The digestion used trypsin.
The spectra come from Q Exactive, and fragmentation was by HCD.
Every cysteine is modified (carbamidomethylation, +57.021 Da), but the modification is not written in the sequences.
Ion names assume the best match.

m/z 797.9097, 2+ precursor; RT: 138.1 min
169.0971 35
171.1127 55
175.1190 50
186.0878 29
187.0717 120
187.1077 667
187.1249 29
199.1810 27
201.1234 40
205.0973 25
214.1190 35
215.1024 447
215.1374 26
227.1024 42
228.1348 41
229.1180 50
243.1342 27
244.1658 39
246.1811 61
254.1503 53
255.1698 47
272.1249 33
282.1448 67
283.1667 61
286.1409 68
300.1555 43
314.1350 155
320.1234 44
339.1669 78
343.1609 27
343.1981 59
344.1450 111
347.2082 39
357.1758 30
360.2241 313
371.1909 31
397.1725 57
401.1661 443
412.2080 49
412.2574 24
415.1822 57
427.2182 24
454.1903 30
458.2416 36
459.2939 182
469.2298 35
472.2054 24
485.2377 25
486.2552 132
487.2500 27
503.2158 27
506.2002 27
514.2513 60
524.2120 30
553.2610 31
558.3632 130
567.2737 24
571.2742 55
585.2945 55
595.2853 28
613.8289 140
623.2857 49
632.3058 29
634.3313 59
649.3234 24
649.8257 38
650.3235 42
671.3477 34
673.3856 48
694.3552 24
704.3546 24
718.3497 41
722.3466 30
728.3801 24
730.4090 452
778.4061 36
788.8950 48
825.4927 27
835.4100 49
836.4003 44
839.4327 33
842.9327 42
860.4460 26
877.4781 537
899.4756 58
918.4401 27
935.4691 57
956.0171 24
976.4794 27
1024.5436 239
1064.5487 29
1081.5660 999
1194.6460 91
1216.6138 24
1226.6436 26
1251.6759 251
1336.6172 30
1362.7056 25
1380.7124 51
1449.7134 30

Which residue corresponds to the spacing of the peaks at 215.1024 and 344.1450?
Observed difference: 129.0426. Matching residue: glutamate (E). Residue mass: 129.0426.

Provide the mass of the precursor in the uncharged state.
1593.805 Da. Working: subtract the proton mass 1.00728 from the m/z, then multiply by 2.

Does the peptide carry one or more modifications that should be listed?
Nope.

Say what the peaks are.
171.1127: GL internal; 187.0717: EG internal; 187.1077: a2; 201.1234: VE-CO internal; 205.0973: GF internal; 214.1190: VN internal; 215.1024: b2; 228.1348: GLG internal; 229.1180: VE internal; 246.1811: y2; 272.1249: GDV internal; 282.1448: EGL-H2O internal; 286.1409: VEG internal; 300.1555: EGL internal; 320.1234: FGD internal; 343.1981: y3-NH3; 344.1450: b3; 357.1758: EGLG internal; 360.2241: y3; 371.1909: GDVV internal; 401.1661: b4; 412.2574: VVNV internal; 459.2939: y4; 486.2552: a5; 514.2513: b5; 553.2610: b6-H2O; 558.3632: y5; 571.2742: b6; 673.3856: y6; 730.4090: y7; 788.8950: parent-H2O++; 860.4460: y8-NH3; 877.4781: y8; 1024.5436: y9; 1064.5487: y10-NH3; 1081.5660: y10; 1194.6460: y11; 1251.6759: y12; 1362.7056: y13-H2O; 1380.7124: y13

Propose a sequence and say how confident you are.
#1 DVEGLGFFGDVVNVK | confident

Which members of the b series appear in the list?
b2, b3, b4, b5 and b6.

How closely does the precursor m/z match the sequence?
Against the calculated m/z of 797.9092, the error is +0.6 ppm.

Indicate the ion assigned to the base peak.
The peak at m/z 1081.5660 is assigned to y10, which represents the last 10 residues (GFFGDVVNVK), charge 1+.

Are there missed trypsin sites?
No, none.